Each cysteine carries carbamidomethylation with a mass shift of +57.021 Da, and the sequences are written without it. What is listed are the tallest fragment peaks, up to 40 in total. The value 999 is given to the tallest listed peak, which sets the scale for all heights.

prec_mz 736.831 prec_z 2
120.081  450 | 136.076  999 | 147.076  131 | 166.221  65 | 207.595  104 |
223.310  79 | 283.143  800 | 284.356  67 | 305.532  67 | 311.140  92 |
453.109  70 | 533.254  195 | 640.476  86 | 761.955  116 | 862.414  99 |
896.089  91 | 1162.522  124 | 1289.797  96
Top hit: YFGNETEVKEEQ, 90%
PTMs: none
Monoisotopic mass: 1471.6467 Da
Explained intensity: 77%
Bond coverage: 4 of 11
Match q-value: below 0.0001
Protein: Exosome complex component Rrp41 (ecx1, A0A060HEZ9)
Organism: Nitrososphaera viennensis
Neutral mass: 1471.647 Da
Fragment annotation: imm Y (136.076), a2+ (283.143), imm F (120.081), y4+ (533.254), y1+ (147.076), y10+ (1162.522), y7+ (862.414), b2+ (311.140)

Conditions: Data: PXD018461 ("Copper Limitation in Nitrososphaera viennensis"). Sample from Nitrososphaera viennensis EN76. The sample: strain: EN76; material: cells; treatment: copper limitation (TETA chelator); time: 13 days; extract: TRIzol protein extract. Peptides were generated by digestion with trypsin. Acquisition was done on Q Exactive Plus. Peaks come from MaxQuant's processed lists, in which most multiply charged fragments are given as 1+.